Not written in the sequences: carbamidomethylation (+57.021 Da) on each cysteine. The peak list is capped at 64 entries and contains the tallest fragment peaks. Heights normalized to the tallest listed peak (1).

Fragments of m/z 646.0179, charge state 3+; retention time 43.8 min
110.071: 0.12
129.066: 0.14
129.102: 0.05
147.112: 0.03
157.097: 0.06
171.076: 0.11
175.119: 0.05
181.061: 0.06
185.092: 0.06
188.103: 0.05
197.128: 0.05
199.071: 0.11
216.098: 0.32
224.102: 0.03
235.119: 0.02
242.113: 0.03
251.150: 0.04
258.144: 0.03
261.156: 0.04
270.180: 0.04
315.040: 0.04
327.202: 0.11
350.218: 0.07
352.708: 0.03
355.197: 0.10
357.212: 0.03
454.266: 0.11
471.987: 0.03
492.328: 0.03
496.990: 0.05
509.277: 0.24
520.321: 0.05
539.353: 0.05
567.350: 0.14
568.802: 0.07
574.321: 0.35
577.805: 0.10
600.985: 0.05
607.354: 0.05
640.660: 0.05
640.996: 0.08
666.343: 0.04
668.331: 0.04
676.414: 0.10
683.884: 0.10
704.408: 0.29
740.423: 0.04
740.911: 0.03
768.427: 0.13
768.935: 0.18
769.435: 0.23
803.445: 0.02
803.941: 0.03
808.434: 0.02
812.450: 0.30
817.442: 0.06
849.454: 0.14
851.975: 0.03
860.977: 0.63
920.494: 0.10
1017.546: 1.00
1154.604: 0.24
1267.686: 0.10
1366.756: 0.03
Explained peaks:
| m/z | ion |
|---|---|
| 175.119 | y1+ |
| 849.454 | y7+ |
| 920.494 | y8+ |
| 1017.546 | y9+ |
| 509.277 | y9++ |
| 1154.604 | y10+ |
| 577.805 | y10++ |
| 1267.686 | y11+ |
| 1366.756 | y12+ |
| 683.884 | y12++ |
| 740.423 | y13++ |
| 768.935 | y14++ |
| 812.450 | y15++ |
| 860.977 | y16++ |
| 574.321 | y16+++ |
| 216.098 | b2+ |
| 803.445 | y15-H2O++ |
| 803.941 | y15-NH3++ |
| 851.975 | y16-H2O++ |
| 199.071 | b2-NH3+ |
| 188.103 | a2+ |
| 129.066 | AG internal |
| 157.097 | PS-CO internal |
| 185.092 | PS internal |
| 224.102 | PSG-H2O internal |
| 235.119 | HP internal |
| 242.113 | PSG internal |
| 251.150 | LH internal |
| 258.144 | SGI internal |
| 270.180 | GIV internal |
| 327.202 | NVL internal |
| 350.218 | VLH internal |
| 355.197 | PSGI internal |
| 357.212 | SGIV internal |
| 454.266 | PSGIV internal |
| 567.350 | PSGIVL internal |
| 110.071 | imm(H) |
| 769.435 | y14++ isotope |
Call: TNPSGIVLHPAGYQNVLR (99%)
Elemental formula: C86H138N26O25
Calculated monoisotopic mass: 1935.0326 Da
Matched intensity: 77%
Protein match: Protein FAM118B (FAM118B, Q9BPY3)
Species: Homo sapiens
Measured neutral mass: 1935.032 Da
Order not shown by the fragments: T1-N2, G12-L17

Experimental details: The sample was obtained from Homo sapiens. Fragmentation mode: HCD.